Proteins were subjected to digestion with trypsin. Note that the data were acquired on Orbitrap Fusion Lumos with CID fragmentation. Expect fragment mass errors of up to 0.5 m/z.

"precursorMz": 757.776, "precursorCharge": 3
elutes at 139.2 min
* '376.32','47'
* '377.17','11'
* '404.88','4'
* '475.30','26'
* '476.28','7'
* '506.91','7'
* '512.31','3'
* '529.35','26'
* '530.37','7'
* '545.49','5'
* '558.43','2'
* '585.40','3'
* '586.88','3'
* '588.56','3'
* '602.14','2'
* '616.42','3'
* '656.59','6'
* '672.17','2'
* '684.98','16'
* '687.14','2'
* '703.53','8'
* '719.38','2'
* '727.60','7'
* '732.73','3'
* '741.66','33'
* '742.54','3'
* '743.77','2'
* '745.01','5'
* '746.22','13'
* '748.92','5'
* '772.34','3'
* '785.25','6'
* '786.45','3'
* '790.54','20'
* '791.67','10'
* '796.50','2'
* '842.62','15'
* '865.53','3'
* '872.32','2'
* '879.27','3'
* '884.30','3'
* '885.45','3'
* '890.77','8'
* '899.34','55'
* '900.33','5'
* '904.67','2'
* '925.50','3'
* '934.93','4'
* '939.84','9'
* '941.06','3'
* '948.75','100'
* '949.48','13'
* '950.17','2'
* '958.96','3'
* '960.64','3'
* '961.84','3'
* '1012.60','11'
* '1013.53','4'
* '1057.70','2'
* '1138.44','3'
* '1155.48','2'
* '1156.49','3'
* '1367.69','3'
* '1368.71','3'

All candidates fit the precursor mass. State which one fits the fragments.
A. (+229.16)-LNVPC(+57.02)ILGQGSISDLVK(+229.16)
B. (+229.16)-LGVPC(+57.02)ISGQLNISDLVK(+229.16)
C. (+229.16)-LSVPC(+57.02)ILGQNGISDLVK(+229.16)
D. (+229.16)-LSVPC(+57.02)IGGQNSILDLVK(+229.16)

Option C.

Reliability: confident
Fragment annotation: 376.32 = y1, 377.17 = y1 isotope, 475.30 = y2, 476.28 = y2 isotope, 529.35 = b3, 530.37 = b3 isotope, 588.56 = y3, 684.98 = b11²⁺, 687.14 = y11²⁺, 703.53 = y4, 741.66 = b12²⁺, 790.54 = y5, 791.67 = y5 isotope, 842.62 = b14²⁺, 899.34 = b15²⁺, 939.84 = b16-H2O²⁺, 948.75 = b16²⁺, 960.64 = y7, 1012.60 = b7, 1013.53 = b7 isotope